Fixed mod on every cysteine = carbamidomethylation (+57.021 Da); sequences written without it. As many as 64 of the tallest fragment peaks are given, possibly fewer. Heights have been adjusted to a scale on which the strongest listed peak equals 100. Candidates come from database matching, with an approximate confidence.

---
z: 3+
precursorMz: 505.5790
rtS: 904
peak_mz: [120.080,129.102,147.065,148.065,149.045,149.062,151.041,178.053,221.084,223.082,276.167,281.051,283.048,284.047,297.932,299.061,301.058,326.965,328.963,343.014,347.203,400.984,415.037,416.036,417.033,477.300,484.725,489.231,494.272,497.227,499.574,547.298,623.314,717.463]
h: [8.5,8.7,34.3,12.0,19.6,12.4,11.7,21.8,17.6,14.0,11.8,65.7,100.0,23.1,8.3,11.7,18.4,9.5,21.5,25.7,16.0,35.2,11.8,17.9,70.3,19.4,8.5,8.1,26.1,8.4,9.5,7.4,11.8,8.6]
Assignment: KRFDESEEFATR
How sure: fairly high
Alternative assignments: none
Mods: none
Error: -0.6 ppm
Matched intensity: 13%
Backbone bonds with an ion: 5 of 11
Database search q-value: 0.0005
Observed mass: 1513.715 Da
Order not fixed by the main ion series: K1-D4, E5-E7, T11-R12
Labelled peaks: 120.080 = Imm-F, 276.167 = y2, 347.203 = y3, 494.272 = y4, 499.574 = precursor-H2O+++, 547.298 = b4, 623.314 = y5

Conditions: Proteins briefly run into SDS-PAGE, excised as a single band, trypsin-digested; peptides analysed by LC-MS/MS on an Orbitrap Astral. Conditions of this sample: material: biological traces on historical clothing; extract: SDS-PAGE single band, trypsin digest. Digestion protease: trypsin. The mass spectrometer was Orbitrap Astral.